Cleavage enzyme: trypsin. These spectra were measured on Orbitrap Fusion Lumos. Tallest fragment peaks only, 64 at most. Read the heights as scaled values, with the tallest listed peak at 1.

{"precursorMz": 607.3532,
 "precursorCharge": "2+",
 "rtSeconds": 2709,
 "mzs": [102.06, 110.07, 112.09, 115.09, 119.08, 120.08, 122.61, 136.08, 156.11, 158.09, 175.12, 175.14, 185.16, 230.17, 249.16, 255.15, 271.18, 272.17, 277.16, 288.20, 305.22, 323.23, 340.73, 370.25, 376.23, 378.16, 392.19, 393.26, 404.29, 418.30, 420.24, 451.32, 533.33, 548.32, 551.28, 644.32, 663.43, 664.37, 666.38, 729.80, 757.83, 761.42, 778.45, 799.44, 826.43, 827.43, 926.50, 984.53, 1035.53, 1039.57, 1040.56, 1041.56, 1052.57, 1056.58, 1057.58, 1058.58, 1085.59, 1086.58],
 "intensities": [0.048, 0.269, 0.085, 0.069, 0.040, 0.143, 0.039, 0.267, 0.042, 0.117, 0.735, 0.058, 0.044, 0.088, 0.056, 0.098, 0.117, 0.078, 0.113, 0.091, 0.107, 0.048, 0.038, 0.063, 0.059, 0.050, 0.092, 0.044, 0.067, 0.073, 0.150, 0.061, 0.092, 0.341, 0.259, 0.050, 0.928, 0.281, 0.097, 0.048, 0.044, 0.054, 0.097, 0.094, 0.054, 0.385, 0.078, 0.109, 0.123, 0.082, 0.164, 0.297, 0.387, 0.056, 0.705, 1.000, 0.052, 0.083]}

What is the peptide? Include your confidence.
(tmtpro)-MDLYVLR 98%

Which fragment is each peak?
m/z 175.12: y1
m/z 288.20: y2
m/z 663.43: y5
m/z 778.45: y6
m/z 551.28: b2
m/z 664.37: b3
m/z 827.43: b4
m/z 926.50: b5
m/z 158.09: y1-17
m/z 271.18: y2-17
m/z 370.25: y3-17
m/z 761.42: y6-17
m/z 799.44: a4
m/z 392.19: DLY internal
m/z 112.09: immonium R-17
m/z 136.08: immonium Y
m/z 305.22: intact tag

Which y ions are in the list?
y1, y2, y5 and y6.